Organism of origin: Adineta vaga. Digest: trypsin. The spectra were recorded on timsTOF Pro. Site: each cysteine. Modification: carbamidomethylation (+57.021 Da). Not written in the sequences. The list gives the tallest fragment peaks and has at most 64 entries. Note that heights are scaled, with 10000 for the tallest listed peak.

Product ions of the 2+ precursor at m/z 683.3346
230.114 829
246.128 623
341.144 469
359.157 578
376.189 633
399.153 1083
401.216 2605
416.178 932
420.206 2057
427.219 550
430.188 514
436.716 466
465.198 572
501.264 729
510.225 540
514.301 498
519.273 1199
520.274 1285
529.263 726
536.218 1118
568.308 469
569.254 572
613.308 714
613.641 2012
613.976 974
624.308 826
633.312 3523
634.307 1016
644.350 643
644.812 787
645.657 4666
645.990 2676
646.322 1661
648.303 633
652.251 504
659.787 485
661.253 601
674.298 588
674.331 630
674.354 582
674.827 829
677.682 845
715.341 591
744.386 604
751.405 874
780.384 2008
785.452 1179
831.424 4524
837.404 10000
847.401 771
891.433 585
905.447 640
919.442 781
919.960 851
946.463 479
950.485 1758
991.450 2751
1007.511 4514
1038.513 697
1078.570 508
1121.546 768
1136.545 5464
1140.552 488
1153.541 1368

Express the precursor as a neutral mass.
Neutral mass: 1364.655 Da; formula: (m/z − 1.00728) × 2.

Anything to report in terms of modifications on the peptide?
Negative.

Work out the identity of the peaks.
230.11 (b2) | 341.14 (b3-H2O) | 359.16 (b3) | 399.15 (b4-NH3) | 416.18 (b4) | 420.21 (y4) | 501.26 (a5) | 519.27 (y5) | 529.26 (b5) | 569.25 (b6-NH3) | 633.31 (y6) | 674.33 (prec-H2O^2+) | 674.83 (prec-NH3^2+) | 715.34 (b7-H2O) | 780.38 (y7) | 837.40 (y8) | 847.40 (b8) | 946.46 (b9) | 950.49 (y9) | 1007.51 (y10) | 1136.55 (y11)

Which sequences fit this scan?
- TQEGLGFNVMGGR, 0.99

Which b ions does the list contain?
b2, b3, b4, b5, b8 and b9.

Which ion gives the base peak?
The ion observed at m/z 837.404 is y8. It represents the last 8 residues (GFNVMGGR), charge 1+.

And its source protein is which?
Protein lin-7 homolog (EDS130_LOCUS50, A0A814TJ05, Adineta ricciae), residues 101 to 113 (shared; other genes: 3).

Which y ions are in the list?
y4, y5, y6, y7, y8, y9, y10 and y11.